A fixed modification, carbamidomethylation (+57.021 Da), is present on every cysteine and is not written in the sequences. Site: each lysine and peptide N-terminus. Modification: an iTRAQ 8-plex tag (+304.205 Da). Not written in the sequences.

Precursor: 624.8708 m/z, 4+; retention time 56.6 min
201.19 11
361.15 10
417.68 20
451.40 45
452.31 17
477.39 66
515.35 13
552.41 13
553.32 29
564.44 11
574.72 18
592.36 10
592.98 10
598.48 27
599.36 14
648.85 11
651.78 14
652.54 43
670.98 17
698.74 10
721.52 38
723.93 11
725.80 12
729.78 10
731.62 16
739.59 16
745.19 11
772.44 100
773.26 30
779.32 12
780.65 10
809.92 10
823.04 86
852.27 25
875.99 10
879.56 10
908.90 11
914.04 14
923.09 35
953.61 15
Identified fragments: 779.32 (y4), 723.93 (y11(2+)), 772.44 (y12(2+) +P), 823.04 (y13(2+) +T), 923.09 (y15(2+) +SI), 648.85 (y16(3+) +V), 553.32 (b2 +TF), 652.54 (b3 +V), 739.59 (b4 +S), 953.61 (b6 +IT), 809.92 (b13(2+)), 721.52 (b4-H2O)
Top candidate: TFVSITPAEVGVLVGKDR
Probability: 90%
Modified residues: only the fixed ones | Elemental formula: C99[13C]14H190N28[15N]2O32 | Calculated mass: 2495.4573 Da | Residues the ladder does not order: T1-F2, A8-L13, G15-R18

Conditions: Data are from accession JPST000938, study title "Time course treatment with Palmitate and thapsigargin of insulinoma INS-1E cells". Organism: Rattus rattus. Sample details: material: INS-1E insulinoma cells; strain: INS-1E. Protein digestion was performed with trypsin. For these measurements the instrument was LTQ Orbitrap Velos and fragmentation was done by CID. Fragment m/z values are accurate only to about 0.5.